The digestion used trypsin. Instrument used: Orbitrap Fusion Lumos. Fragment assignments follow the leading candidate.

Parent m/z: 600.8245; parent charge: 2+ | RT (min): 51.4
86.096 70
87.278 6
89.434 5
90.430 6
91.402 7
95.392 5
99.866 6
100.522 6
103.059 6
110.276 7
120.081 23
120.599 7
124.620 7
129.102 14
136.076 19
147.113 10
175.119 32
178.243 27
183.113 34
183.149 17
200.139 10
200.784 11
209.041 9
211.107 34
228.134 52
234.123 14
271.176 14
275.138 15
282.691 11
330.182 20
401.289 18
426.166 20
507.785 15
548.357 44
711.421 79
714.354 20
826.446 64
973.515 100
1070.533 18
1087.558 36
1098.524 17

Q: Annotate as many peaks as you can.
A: 86.096 imm L/I; 120.081 imm F; 136.076 imm Y; 175.119 y1; 200.139 a2; 211.107 b2-NH3; 228.134 b2; 271.176 y2-NH3; 401.289 y3; 426.166 int. FDY; 548.357 y4; 711.421 y5; 826.446 y6; 973.515 y7; 1070.533 y8-NH3; 1087.558 y8

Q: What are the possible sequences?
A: LNFDYFILR (0.99)